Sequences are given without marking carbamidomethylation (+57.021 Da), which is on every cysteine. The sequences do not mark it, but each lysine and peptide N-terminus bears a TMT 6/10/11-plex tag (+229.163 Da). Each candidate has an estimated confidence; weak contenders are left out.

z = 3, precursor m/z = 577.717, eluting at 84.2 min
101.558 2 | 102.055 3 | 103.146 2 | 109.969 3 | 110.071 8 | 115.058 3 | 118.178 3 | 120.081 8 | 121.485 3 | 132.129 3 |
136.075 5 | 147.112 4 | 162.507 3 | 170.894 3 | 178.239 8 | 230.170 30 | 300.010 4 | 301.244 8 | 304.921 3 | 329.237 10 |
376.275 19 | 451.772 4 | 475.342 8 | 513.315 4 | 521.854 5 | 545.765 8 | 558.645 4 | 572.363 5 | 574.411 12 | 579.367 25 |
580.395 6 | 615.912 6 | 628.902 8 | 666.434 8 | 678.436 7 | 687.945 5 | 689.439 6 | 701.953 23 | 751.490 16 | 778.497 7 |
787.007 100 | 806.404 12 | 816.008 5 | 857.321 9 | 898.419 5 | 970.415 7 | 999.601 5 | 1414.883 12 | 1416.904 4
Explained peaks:
y1: 376.275
y2: 475.342
y3: 574.411
y4: 689.439
y6^2: 580.395
y7^2: 615.912
y8^2: 666.434
y9^2: 701.953
b1: 329.237
b4: 572.363
b6^2: 521.854
b7^2: 579.367
b8^2: 628.902
b9^2: 678.436
a1: 301.244
cleaved tag: 230.170
Suggested sequence: VATALKDVVK
Certainty: high, 99%
Modified residues: only the fixed ones
Matched intensity: 40%
Cleavages seen: 8 of 9
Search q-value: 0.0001
From protein: Protein disulfide-isomerase A6 (PDIA6, A0ABI7X3W3)
Position in protein: 68-77
Measured neutral mass: 1730.129 Da

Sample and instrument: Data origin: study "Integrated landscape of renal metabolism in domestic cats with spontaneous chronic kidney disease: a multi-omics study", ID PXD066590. Species sampled: Felis catus. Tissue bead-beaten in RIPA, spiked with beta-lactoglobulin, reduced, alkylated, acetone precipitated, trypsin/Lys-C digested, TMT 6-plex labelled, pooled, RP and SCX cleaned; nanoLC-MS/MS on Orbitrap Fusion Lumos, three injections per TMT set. The sample: material: kidney medulla. Protease for the digest: trypsin. Instrument = Orbitrap Fusion Lumos.